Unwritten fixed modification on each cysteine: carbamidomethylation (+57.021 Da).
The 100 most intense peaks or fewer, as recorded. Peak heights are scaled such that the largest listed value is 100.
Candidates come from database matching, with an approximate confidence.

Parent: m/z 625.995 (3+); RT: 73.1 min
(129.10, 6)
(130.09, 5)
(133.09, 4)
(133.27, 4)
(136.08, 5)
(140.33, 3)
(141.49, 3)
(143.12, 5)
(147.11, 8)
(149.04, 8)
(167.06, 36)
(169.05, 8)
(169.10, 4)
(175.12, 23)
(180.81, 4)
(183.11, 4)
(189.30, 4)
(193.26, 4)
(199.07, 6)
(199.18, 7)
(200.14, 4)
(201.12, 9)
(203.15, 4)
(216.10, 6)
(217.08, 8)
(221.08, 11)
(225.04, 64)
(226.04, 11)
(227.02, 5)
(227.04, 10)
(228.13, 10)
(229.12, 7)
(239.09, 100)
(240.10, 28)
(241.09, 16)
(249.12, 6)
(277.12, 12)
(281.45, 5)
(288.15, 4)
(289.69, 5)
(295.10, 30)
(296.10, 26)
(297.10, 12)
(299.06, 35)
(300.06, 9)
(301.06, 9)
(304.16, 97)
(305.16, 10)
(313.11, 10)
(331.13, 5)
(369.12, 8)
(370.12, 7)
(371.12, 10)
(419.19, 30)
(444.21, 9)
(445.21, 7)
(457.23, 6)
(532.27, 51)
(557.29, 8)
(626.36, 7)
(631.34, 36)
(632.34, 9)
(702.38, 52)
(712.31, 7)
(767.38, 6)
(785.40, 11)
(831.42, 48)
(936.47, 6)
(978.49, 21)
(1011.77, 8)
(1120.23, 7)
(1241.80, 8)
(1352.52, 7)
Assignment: LNTDIIDIFEAVIDER
Conf.: almost certain
Modified residues: none
Formula: C83H134N20O29
Calculated mass: 1874.9626 Da
Explained intensity: 45%
Source protein: Phosphoribosylamine--glycine ligase (purD, A3DEU8)
Measured neutral mass: 1874.963 Da
Labelled peaks:
| m/z | ion |
|---|---|
| 175.12 | y1 |
| 199.07 | internal-TD-H2O |
| 200.14 | a2 |
| 201.12 | internal-DI-CO |
| 216.10 | internal-NT |
| 217.08 | internal-TD |
| 228.13 | b2 |
| 229.12 | internal-DI |
| 249.12 | internal-FE-CO |
| 277.12 | internal-FE |
| 304.16 | y2 |
| 305.16 | y2 iso1 |
| 313.11 | internal-NTD-H2O |
| 331.13 | internal-NTD |
| 419.19 | y3 |
| 444.21 | b4 |
| 457.23 | internal-DIID |
| 532.27 | y4 |
| 557.29 | b5 |
| 631.34 | y5 |
| 632.34 | y5 iso1 |
| 702.38 | y6 |
| 785.40 | b7 |
| 831.42 | y7 |
| 978.49 | y8 |

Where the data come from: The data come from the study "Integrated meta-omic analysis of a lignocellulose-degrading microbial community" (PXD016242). The sample: organism: SEM1b microbial consortium (Ruminiclostridium thermocellum, Coprothermobacter proteolyticus, Methanothermobacter thermautotrophicus and others); material: cells from culture; medium: spruce cellulose medium; time: 13 h. Protease: trypsin. Which instrument and fragmentation? Q Exactive and HCD.